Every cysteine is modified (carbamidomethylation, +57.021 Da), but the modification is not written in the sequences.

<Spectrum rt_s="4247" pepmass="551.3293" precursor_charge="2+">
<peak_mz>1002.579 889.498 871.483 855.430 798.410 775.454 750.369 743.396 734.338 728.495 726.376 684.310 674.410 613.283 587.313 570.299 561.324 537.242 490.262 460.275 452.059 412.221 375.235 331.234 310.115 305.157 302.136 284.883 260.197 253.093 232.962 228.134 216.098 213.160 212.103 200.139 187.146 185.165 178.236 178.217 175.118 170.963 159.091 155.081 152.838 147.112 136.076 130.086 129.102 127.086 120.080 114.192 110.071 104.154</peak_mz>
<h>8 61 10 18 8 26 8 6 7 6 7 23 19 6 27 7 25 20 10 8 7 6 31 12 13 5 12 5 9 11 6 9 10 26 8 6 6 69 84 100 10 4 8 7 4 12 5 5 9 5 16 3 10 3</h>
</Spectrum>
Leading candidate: VLNTLTEALK
ID confidence: high
Modifications: none; Monoisotopic mass: 1100.6441 Da; Mass error: -0.1 ppm; Share of listed intensity explained: 37%; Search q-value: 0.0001; Neutral mass: 1100.644 Da; Residues the ladder does not order: none
Peak assignments:
y1 147.112
y2 260.197
y3 331.234
y4 460.275
y5 561.324
y6 674.410
y7 775.454
y8 889.498
y9 1002.579
b2 213.160
y1-H2O 129.102
y1-NH3 130.086
y8-H2O 871.483
a2 185.165
internal TEA 302.136
Another precursor seems to contribute: DHGINFIGPNPDSIR, charge 3, m/z 551.28; its peaks: y1 175.118, b2 253.093, b3 310.115, y3 375.235, y4 490.262, b5 537.242, y5 587.313, b6 684.310, y7 798.410, y8 855.430

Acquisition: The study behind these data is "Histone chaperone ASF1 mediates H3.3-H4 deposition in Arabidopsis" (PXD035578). Sample organism: Arabidopsis thaliana. Sample details: strain: Col-0; method: IP-MS, 140 min gradient, Orbitrap. For digestion, trypsin was used. The data were collected using HCD fragmentation.